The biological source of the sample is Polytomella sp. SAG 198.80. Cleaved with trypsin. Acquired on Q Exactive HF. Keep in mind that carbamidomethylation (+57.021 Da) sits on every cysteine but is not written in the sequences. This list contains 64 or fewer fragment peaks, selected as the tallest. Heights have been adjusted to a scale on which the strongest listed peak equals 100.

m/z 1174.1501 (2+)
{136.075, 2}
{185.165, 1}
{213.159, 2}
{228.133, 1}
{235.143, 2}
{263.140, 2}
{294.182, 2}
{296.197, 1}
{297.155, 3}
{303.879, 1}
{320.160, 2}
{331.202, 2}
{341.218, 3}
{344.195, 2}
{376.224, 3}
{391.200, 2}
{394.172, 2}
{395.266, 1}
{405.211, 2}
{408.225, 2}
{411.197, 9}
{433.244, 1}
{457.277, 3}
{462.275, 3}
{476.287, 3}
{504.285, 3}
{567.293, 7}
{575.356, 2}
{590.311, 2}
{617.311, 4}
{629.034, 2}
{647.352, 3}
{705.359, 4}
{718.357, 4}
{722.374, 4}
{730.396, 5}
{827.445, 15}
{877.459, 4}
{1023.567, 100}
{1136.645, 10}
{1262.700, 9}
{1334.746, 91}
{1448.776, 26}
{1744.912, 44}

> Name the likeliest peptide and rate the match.
LVYVGAPAQNPTLPVFLCLFK, probability 0.99

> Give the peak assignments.
imm Y (136.075) | a2 (185.165) | b2 (213.159) | internal-VGA (228.133) | internal-VY-CO (235.143) | internal-VY (263.140) | y2 (294.182) | internal-PAQ (297.155) | internal-YVG (320.160) | internal-PVF (344.195) | b3 (376.224) | internal-PAQN (411.197) | b4-H2O (457.277) | y4 (567.293) | internal-PVFLC (617.311) | internal-PVFLCL (730.396) | y6 (827.445) | y8 (1023.567) | y9 (1136.645) | y11 (1334.746) | y12 (1448.776) | y15 (1744.912)

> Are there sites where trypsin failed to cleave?
None present.

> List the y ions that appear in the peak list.
y2, y4, y6, y8, y9, y11, y12 and y15.

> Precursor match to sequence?
Error in ppm: +2.0 (calculated m/z 1174.1478).